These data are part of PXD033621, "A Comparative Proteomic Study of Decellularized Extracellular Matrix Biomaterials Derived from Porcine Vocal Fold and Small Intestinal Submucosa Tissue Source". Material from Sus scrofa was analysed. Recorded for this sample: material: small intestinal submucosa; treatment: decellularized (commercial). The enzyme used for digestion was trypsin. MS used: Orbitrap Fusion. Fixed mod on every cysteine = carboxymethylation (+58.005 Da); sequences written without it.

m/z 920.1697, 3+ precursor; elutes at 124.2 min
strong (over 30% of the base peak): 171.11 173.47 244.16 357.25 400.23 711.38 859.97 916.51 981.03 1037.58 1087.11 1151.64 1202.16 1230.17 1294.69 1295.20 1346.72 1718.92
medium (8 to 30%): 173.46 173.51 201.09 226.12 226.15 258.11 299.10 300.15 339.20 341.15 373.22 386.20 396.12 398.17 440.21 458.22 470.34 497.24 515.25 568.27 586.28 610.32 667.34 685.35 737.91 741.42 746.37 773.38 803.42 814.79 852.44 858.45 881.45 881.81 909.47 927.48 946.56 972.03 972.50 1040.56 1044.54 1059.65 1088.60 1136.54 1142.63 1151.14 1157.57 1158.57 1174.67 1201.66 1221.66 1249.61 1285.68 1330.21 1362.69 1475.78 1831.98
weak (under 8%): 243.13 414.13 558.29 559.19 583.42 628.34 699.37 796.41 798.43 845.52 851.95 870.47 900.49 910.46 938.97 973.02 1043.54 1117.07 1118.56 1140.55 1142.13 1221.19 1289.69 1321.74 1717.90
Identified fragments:
  244.16 y2
  357.25 y3
  470.34 y4
  583.42 y5
  845.52 y7
  946.56 y8
  1059.65 y9
  1174.67 y10
  1289.69 y11
  1346.72 y12
  737.91 y13^2+
  1718.92 y15
  859.97 y15^2+
  916.51 y16^2+
  981.03 y17^2+
  1037.58 y18^2+
  1087.11 y19^2+
  1151.14 y20^2+
  1201.66 y21^2+
  1230.17 y22^2+
  1294.69 y23^2+
  1330.21 y24^2+
  171.11 b2
  300.15 b3
  458.22 b5
  586.28 b6
  685.35 b7
  798.43 b8
  927.48 b9
  1040.56 b10
  226.15 y2-H2O
  972.03 y17-H2O^2+
  1142.13 y20-H2O^2+
  1142.63 y20-NH3^2+
  1221.66 y22-NH3^2+
  1285.68 y23-H2O^2+
  440.21 b5-H2O
  568.27 b6-H2O
  667.34 b7-H2O
  909.47 b9-H2O
  558.29 a6
  201.09 int AE
  243.13 int LE
  258.11 int AEG
  373.22 int PFK
  386.20 int GTQV
  1151.64 y20^2+ isotope
  1202.16 y21^2+ isotope
  1295.20 y23^2+ isotope
Rank 1: VAEGTQVLELPFKGDDITM[+31.9898]VLILPK
Confidence in the match: 0.90
Lower-ranked matches: none in contention
Modifications: dioxidation on M19
Chemical formula: C125H208N28O39S
Calculated monoisotopic mass: 2757.4874 Da
Precursor mass error: -0.1 ppm
Share of listed intensity explained: 65%
Cleavages seen: 21 of 24
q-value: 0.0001
Precursor neutral mass: 2757.487 Da
Stretches of unproven order: P11-F12, M19-V20, P24-K25